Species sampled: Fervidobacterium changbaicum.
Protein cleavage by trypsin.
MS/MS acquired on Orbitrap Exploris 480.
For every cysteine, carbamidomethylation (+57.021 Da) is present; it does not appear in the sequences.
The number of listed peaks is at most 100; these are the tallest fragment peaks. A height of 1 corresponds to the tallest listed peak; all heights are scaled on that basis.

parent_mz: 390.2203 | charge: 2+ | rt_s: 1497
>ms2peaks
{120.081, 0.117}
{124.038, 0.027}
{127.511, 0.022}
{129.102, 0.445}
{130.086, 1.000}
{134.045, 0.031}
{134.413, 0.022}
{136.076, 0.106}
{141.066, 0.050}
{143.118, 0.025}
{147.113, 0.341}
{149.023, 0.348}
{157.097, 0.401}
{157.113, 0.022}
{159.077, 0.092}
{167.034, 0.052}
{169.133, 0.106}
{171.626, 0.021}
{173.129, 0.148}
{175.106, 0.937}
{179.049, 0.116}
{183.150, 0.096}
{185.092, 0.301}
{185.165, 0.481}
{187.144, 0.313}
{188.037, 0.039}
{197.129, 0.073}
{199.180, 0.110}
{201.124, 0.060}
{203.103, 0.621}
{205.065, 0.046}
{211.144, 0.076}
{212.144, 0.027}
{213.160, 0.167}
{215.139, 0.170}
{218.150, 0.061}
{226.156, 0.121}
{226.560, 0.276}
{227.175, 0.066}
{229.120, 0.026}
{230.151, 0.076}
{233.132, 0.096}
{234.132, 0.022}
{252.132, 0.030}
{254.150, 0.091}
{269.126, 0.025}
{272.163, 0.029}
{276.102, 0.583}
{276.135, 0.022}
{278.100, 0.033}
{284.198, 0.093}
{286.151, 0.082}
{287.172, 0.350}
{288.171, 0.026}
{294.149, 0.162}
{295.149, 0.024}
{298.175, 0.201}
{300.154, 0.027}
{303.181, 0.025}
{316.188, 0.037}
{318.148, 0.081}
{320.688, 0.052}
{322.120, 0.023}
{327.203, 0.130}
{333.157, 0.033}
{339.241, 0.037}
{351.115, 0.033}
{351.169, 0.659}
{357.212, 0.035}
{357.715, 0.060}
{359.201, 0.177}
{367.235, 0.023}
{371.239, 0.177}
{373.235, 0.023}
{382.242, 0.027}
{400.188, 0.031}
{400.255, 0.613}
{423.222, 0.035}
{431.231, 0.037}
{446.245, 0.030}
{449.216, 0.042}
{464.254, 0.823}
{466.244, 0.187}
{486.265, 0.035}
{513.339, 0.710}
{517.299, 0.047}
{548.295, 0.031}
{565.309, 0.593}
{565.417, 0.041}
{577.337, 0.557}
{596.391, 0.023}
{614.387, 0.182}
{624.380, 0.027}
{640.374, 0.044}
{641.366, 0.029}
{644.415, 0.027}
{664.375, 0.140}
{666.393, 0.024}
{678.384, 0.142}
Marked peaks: 147.113 y1 +K, 294.149 y2 +M[+15.9949], 351.169 y3 +G, 464.254 y4 +L, 577.337 y5 +I, 678.384 y6 +T, 203.103 b2 +TT, 316.188 b3 +I, 129.102 y1-H2O, 130.086 y1-NH3, 230.151 y2-CH4SO, 276.135 y2-H2O, 287.172 y3-CH4SO, 333.157 y3-H2O, 400.255 y4-CH4SO, 446.245 y4-H2O, 513.339 y5-CH4SO, 614.387 y6-CH4SO, 185.092 b2-H2O, 298.175 b3-H2O, 175.106 a2, 284.198 internal ILG, 318.148 internal LGM[+15.9949], 431.231 internal ILGM[+15.9949]
Top candidate: TTILGM[+15.9949]K - low, 50%; alternatively TTLLGM[+15.9949]K - low, 50%
I/L variants: identical fragment masses.
Precursor neutral mass: 778.426 Da